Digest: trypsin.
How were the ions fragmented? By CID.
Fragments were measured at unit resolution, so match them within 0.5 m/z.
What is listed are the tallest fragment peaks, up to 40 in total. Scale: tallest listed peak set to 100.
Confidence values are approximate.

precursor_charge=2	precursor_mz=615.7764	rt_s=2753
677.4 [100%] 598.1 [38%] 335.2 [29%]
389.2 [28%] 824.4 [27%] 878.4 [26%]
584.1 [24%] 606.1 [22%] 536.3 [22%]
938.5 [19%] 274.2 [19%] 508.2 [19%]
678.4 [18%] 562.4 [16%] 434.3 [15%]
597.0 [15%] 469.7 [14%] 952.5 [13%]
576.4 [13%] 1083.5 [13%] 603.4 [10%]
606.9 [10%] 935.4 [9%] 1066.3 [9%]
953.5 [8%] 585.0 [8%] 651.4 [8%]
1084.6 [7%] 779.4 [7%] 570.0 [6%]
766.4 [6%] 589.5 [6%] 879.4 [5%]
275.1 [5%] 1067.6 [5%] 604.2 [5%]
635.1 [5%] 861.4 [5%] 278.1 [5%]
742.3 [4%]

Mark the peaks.
278.1 y2 | 335.2 y3 | 389.2 b3-H2O | 434.3 y4 | 469.7 y8++ | 536.3 b4-H2O | 562.4 y5 | 651.4 b5-H2O | 677.4 y6 | 678.4 y6 13C | 779.4 b6-H2O | 824.4 y7 | 878.4 b7-H2O | 935.4 b8-H2O | 938.5 y8 | 1067.6 b9-NH3 | 1083.5 y9-H2O

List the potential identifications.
{"EYNFDQVGMK": 0.99}

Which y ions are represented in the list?
y2, y3, y4, y5, y6, y7 and y8.

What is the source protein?
Saccharopine dehydrogenase (NAD+, L-lysine forming) (SAMN02745229_00758, A0A1M5UVC7, Butyrivibrio fibrisolvens), residues 234 to 243.